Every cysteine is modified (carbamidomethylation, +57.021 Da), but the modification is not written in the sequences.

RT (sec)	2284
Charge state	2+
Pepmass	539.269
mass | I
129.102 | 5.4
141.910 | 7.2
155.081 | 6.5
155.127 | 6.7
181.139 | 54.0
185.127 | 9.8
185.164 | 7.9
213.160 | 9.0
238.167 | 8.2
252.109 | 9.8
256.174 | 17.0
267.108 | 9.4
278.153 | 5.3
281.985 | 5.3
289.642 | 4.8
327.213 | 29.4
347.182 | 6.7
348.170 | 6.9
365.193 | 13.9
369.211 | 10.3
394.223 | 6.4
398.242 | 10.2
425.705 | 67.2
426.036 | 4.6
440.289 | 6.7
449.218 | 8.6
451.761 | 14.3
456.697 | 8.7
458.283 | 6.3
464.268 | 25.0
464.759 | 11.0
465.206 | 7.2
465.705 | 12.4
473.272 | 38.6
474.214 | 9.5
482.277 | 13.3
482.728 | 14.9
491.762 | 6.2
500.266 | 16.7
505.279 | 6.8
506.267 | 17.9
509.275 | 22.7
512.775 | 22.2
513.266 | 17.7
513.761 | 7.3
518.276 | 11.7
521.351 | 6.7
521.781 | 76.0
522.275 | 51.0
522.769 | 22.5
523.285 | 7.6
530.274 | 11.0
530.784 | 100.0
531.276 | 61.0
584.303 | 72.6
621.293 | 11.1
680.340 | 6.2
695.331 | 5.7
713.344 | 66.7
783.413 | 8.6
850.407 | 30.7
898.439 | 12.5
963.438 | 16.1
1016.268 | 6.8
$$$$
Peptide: INHEGEVNR[+10.0083], probability 0.99
Calculated mass: 1076.5238 Da | Explained intensity: 28% | Backbone bonds with an ion: 6 of 8 | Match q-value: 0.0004 | Order taken from the database: G5-E6, V7-N8
Annotated peaks:
185.127 → y1 +R[+10.0083]
398.242 → y3 +VN
584.303 → y5 +GE
713.344 → y6 +E
850.407 → y7 +H
425.705 → y7(2+)
482.728 → y8(2+) +N
365.193 → b3 +INH
509.275 → y4-H2O
695.331 → y6-H2O
474.214 → y8-NH3(2+)
347.182 → b3-H2O
348.170 → b3-NH3

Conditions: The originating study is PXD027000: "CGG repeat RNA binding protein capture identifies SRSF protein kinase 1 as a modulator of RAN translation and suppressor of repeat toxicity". Species sampled: Homo sapiens. The study captures proteins bound to CGG repeat RNA inside cells to find regulators of repeat-associated non-AUG (RAN) translation in FXTAS. HEK293T cells were SILAC-labelled, with light cells expressing a PP7-tagged AUG-nLuc control RNA, medium cells a CGG100 repeat RNA and heavy cells a GGGGCC70 repeat RNA. Tagged RNAs were pulled down via FLAG-tagged PP7 coat protein under basal conditions or after thapsigargin-induced stress, in two independent experiments. The sample: strain: HEK293T; material: cells; extract: FLAG pull-down of PP7-tagged RNA. Proteolysis: trypsin. The measurements used Orbitrap Fusion as the mass spectrometer and HCD for fragmentation.